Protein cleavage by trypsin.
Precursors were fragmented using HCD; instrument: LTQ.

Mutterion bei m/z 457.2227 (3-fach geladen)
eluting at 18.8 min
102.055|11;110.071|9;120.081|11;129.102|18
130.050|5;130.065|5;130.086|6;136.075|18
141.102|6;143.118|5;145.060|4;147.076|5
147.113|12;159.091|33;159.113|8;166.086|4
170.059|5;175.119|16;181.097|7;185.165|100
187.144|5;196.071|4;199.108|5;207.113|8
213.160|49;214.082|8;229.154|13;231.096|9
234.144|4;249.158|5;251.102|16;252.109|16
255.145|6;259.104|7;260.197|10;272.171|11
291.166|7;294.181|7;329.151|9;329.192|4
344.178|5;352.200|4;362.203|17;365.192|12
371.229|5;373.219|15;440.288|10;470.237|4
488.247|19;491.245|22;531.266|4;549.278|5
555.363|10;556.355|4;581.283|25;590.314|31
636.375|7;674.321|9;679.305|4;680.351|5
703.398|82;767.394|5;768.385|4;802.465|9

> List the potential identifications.
NHITTEWDTPR
Confidence: 0.99
Close rivals: none found

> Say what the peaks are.
102.055: imm. E, 110.071: imm. H, 159.091: imm. W, 175.119: y(1), 252.109: b(2), 255.145: y(2)-NH3, 272.171: y(2), 329.151: y(5)-NH3++, 352.200: int HIT, 365.192: b(3), 373.219: y(3), 470.237: y(4)-H2O, 488.247: y(4), 549.278: b(5)-H2O, 674.321: y(5), 679.305: b(6)-NH3